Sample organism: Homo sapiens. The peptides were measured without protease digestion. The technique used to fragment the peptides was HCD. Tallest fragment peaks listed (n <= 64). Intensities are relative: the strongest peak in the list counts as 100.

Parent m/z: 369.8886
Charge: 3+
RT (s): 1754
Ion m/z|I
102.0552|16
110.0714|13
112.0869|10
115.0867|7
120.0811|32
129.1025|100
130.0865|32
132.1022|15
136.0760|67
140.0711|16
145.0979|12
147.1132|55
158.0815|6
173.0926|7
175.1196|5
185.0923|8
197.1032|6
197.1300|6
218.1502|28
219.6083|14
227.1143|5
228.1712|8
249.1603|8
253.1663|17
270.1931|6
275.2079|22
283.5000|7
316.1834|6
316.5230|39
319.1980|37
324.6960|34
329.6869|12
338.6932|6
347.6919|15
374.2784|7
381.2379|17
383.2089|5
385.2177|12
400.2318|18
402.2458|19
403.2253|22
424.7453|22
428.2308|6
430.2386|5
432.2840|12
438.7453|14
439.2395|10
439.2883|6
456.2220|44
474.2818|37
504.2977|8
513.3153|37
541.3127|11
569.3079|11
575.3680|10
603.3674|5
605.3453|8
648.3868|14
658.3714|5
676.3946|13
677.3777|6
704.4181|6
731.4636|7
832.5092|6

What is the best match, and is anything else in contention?
1. IRDKYITAK [0.99]

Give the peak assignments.
y1+ (147.1132), y2+ (218.1502), y3+ (319.1980), y4+ (432.2840), b2+ (270.1931), b3+ (385.2177), b4+ (513.3153), b5++ (338.6932), y1-H2O+ (129.1025), y1-NH3+ (130.0865), b2-NH3+ (253.1663), b5-H2O+ (658.3714), b5-H2O++ (329.6869), int RDK (400.2318), R-NH3 immonium (112.0869), Y immonium (136.0760)

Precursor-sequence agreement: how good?
Since the calculated m/z is 369.8889, the error works out to -0.7 ppm.